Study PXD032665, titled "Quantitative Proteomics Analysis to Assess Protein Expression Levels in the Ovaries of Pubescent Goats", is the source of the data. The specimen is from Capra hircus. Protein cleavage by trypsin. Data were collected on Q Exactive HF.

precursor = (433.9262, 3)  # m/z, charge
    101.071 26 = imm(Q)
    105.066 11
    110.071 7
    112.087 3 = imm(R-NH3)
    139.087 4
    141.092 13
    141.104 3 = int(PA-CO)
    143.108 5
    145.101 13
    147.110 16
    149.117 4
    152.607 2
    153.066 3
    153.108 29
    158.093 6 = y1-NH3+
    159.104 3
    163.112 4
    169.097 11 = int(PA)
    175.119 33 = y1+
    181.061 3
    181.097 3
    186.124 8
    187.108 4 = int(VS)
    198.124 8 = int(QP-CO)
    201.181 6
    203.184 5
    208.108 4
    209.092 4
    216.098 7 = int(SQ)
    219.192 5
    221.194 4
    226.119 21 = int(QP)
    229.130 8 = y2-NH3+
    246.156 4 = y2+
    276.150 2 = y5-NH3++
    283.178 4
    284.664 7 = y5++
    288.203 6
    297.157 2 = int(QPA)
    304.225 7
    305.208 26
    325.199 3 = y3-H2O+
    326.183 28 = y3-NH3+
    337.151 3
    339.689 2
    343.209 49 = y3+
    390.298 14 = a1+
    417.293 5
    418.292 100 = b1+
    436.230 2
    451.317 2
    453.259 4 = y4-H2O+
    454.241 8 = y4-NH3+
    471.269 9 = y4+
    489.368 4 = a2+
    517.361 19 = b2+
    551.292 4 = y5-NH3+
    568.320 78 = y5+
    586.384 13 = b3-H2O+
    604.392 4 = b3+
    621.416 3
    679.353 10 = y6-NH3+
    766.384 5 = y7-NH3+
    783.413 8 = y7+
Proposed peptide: (+304.21)-IVSQPQPAR (0.99)
Formula: C50[13C]7H98N17[15N]O16
Intensity explained: 70%
Backbone bonds with an ion: 8 of 8